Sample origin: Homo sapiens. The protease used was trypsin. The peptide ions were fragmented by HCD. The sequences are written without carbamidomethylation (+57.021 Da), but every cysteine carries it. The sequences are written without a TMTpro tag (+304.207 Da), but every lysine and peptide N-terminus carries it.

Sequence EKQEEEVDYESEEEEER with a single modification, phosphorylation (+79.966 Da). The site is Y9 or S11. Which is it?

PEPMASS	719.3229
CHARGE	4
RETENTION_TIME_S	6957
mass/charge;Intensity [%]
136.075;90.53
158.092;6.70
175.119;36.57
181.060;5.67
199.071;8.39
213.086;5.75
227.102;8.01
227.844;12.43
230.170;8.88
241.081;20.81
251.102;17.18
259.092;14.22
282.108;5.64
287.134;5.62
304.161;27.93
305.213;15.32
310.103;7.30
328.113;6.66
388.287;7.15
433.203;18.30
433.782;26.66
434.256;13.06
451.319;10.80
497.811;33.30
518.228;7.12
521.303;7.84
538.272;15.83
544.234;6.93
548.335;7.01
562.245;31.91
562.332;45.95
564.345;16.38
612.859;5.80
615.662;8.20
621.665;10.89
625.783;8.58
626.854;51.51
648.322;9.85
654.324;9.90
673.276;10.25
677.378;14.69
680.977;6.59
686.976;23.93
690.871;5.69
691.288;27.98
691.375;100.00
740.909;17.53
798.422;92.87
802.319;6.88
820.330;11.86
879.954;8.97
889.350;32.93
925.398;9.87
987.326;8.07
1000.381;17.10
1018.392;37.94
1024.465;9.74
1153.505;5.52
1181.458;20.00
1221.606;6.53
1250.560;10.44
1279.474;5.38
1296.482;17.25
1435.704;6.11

A modification at S11 accounts for b9 2+ at 879.954 and y7 at 987.326, whereas one at Y9 does not. The peptide is EKQEEEVDYES[Phospho]EEEEER; the site is S11.

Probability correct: 99%
What each peak is:
136.075,immonium Y
158.092,y1-NH3
175.119,y1
241.081,int EE-H2O
259.092,int EE
287.134,y2-NH3
304.161,y2
305.213,whole tag
433.203,y3
433.782,b2 2+
434.256,b1
497.811,b3 2+
544.234,y4-H2O
562.245,y4
562.332,b4 2+
626.854,b5 2+
673.276,y5-H2O
691.288,y5
691.375,b6 2+
740.909,b7 2+
798.422,b8 2+
802.319,y6-H2O
820.330,y6
879.954,b9 2+
889.350,y7-H3PO4
987.326,y7
1018.392,y8-H3PO4
1181.458,y9-H3PO4
1296.482,y10-H3PO4